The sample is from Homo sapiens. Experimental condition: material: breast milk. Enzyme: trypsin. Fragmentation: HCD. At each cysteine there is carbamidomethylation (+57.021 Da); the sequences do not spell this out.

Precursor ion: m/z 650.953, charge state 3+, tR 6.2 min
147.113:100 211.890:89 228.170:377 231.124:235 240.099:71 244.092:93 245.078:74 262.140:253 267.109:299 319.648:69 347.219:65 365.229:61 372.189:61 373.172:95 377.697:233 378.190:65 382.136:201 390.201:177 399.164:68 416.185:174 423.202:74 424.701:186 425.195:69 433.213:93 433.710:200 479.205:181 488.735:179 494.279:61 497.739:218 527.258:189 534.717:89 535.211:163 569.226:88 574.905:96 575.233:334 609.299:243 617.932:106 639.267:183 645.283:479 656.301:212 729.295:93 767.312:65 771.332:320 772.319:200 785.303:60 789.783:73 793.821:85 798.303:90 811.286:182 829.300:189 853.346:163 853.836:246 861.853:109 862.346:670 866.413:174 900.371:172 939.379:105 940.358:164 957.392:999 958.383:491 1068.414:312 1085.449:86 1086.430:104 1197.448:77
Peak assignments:
957.392 y8
862.346 y14^2
645.283 precursor-17^3
228.170 b2
575.233 y14^3
771.332 y6
1068.414 y9-17
267.109 int HE
262.140 y2
853.836 y14-17^2
609.299 b5
497.739 b8^2
656.301 y5
382.136 int HED
433.710 b7^2
772.319 b13-18^2
527.258 y4
424.701 b7-18^2
639.267 y5-17
479.205 y8^2
488.735 b8-18^2
390.201 y3
866.413 b7
900.371 y7
940.358 y8-17
853.346 y14-18^2
617.932 y15^3
939.379 y8-18
147.113 y1
373.172 y3-17
729.295 y12^2
244.092 int DQ
534.717 y9-17^2
1085.449 y9
793.821 y13^2
1197.448 y10-17
245.078 int ED
319.648 y5-18^2
425.195 b7-17^2
347.219 b3-18
494.279 b4
372.189 y3-18
365.229 b3
785.303 y13-17^2
Best candidate: VKHEDQQ(deam)QGEDEHQDK
ID confidence: 40%
Next best: VKHEDQ(deam)QQGEDEHQDK [40%]; VKHEDQQQ(deam)GEDEHQDK [20%]
Protein's organism: Homo sapiens
Neutral mass: 1949.837 Da